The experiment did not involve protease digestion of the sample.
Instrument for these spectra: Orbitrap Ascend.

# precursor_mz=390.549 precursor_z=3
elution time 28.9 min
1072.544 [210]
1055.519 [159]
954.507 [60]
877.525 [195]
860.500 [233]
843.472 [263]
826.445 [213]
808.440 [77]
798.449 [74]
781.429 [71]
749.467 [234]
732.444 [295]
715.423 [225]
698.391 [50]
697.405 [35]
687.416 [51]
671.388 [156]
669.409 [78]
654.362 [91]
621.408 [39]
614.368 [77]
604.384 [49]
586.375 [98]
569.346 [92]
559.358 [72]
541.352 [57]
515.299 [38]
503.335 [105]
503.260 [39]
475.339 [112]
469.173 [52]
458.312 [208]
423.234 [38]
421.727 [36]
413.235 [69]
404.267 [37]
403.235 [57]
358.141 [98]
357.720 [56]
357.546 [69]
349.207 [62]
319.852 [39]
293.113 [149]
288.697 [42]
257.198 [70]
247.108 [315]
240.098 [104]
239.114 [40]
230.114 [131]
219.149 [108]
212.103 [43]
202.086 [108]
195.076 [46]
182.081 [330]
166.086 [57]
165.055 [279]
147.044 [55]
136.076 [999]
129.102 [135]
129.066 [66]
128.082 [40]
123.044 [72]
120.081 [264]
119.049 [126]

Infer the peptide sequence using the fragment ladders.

Given a precursor m/z of 390.549 and a charge of 3+, the neutral mass equals 1168.625 Da.

b ladder as read from the N-terminus, with a proton (1.007) as the base:
b2 257.198: +256.191 = perhaps K + K
b3 404.267: +147.069 = F
b4 503.335: +99.068 = V
b5 604.384: +101.049 = T
b6 732.444: +128.060 = Q
b7 860.500: +128.056 = Q
From the last b ion up to MH+ less water: 291.12 = perhaps Q + Y (order unknown)

Sequence with mass gaps: [gap 256.191]FVTQQ[gap 291.12].

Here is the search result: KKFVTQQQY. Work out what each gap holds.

KK accounts for the 256.191 gap (calc. 256.190).
QY accounts for the 291.12 gap (calc. 291.122).
Peptide mass: 1168.624 Da (calculated).

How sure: 99%
Ions assigned: [(120.081, "Imm-F"), (129.102, "b2++"), (136.076, "Imm-Y"), (182.081, "y1"), (212.103, "int. TQ-H2O"), (230.114, "int. TQ"), (257.198, "b2"), (293.113, "y2-NH3"), (357.720, "b6-H2O++"), (404.267, "b3"), (475.339, "a4"), (503.335, "b4"), (586.375, "b5-H2O"), (604.384, "b5"), (732.444, "b6"), (843.472, "b7-NH3"), (860.500, "b7")]